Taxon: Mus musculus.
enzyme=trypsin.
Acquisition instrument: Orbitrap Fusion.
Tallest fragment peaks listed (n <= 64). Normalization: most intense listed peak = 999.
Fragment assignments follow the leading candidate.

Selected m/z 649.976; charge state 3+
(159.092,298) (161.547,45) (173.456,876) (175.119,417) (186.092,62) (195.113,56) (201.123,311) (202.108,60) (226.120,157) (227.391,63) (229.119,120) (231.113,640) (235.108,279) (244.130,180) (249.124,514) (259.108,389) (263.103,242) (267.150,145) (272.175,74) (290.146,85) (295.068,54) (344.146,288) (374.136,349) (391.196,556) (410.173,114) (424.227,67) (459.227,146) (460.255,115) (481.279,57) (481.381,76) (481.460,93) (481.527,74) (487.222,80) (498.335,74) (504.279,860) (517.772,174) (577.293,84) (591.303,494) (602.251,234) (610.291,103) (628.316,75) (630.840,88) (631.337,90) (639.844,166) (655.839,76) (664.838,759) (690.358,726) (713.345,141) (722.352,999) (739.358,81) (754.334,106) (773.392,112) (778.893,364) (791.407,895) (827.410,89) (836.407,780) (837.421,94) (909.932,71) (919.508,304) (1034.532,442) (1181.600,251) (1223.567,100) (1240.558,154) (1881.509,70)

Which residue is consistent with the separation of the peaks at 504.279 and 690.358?
The residue matching the gap of 186.079 is tryptophan (W), residue mass 186.079.

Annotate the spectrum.
| m/z | ion |
|---|---|
| 175.12 | y1 |
| 290.15 | y2 |
| 391.20 | y3 |
| 504.28 | y4 |
| 690.36 | y5 |
| 791.41 | y6 |
| 919.51 | y7 |
| 460.26 | y7++ |
| 1034.53 | y8 |
| 517.77 | y8++ |
| 1181.60 | y9 |
| 591.30 | y9++ |
| 664.84 | y10++ |
| 722.35 | y11++ |
| 778.89 | y12++ |
| 836.41 | y13++ |
| 244.13 | y4-NH3++ |
| 773.39 | y6-H2O |
| 713.35 | y11-H2O++ |
| 259.11 | b2-H2O |
| 374.14 | b3-H2O |
| 487.22 | b4-H2O |
| 602.25 | b5-H2O |
| 1240.56 | b10-H2O |
| 249.12 | a2 |
| 201.12 | int(DL-CO) |
| 229.12 | int(DL) |
| 235.11 | int(FD-CO) |
| 263.10 | int(FD) |
| 344.15 | int(DLD) |
| 410.17 | int(DFF) |
| 159.09 | Imm-W |

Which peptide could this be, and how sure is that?
EFDLDFFDKTWITDR (0.99)